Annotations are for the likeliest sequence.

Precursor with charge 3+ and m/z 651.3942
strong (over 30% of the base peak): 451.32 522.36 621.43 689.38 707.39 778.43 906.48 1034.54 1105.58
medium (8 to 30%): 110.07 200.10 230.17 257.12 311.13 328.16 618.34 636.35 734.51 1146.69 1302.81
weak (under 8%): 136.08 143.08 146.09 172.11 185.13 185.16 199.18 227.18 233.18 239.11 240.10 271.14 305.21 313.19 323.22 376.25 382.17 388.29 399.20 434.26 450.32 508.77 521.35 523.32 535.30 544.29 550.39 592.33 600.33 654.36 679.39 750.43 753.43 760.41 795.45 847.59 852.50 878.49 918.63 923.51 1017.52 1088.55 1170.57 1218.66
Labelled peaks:
451.32,y(1) +K(tmtpro)
522.36,y(2) +A
621.43,y(3) +V
734.51,y(4) +L
847.59,y(5) +L
918.63,y(6) +A
434.26,b(1) +(tmtpro)-E
535.30,b(2) +T
636.35,b(3) +T
707.39,b(4) +A
778.43,b(5) +A
906.48,b(6) +Q
1034.54,b(7) +Q
1105.58,b(8) +A
1218.66,b(9) +L
618.34,b(3)-H2O
689.38,b(4)-H2O
760.41,b(5)-H2O
1017.52,b(7)-NH3
1088.55,b(8)-NH3
679.39,a(4)
750.43,a(5)
878.49,a(6)
143.08,int. AA
172.11,int. AQ-CO
185.13,int. AL
199.18,int. LL-CO
200.10,int. AQ
227.18,int. LL
257.12,int. QQ
271.14,int. AAQ
313.19,int. QAL
328.16,int. AQQ
399.20,int. AAQQ
305.21,tag ion
Suggested sequence: (tmtpro)-ETTAAQQALLVAK(tmtpro)
Assignment confidence: 0.99
Other candidates: none found
Mods: a TMTpro tag on the N-terminus and a TMTpro tag on K13 | Chemical formula: C74[13C]14H152N18[15N]4O26 | Backbone bonds with an ion: 12 of 12 | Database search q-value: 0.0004 | Taxon: Python bivittatus | Order taken from the database: none

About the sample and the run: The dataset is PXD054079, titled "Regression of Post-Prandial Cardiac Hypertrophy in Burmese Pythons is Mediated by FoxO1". Organism(s): Python bivittatus. Recorded for this sample: material: heart ventricle tissue; mixed: pooled feeding timepoints (TMT multiplex). Digested with trypsin. The instrument was Q Exactive HF-X. Processing: isotope clusters collapsed and converted to charge 1; other peaks left as measured.